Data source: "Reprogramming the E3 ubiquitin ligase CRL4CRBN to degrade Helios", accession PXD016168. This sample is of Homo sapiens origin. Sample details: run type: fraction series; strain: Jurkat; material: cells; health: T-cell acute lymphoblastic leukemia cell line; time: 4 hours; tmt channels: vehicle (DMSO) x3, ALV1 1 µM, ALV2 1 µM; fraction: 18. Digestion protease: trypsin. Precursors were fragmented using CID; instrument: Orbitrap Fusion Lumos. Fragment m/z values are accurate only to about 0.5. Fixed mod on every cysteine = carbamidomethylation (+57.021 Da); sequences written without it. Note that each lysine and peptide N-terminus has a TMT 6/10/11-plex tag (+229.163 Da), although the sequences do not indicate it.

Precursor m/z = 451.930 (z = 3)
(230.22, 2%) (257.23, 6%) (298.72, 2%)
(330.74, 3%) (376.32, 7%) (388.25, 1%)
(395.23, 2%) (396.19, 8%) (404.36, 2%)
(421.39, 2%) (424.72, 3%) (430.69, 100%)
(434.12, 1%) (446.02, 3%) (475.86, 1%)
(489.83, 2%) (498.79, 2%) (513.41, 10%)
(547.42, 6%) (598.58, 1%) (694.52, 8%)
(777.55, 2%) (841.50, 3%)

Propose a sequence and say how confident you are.
AFVFM[+15.9949]HK (prob. 98%)

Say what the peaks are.
mz,ion
257.23,y2²⁺
330.74,y3²⁺
376.32,y1
396.19,y4-NH3²⁺
404.36,y4²⁺
446.02,precursor-H2O³⁺
489.83,b6²⁺
513.41,y2
547.42,b3
694.52,b4
841.50,b5

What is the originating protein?
Pre-mRNA-splicing factor SYF1 (XAB2, Q9HCS7), residues 102 to 108.

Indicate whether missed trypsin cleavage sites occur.
No missed cleavages.

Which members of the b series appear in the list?
b3, b4, b5 and b6.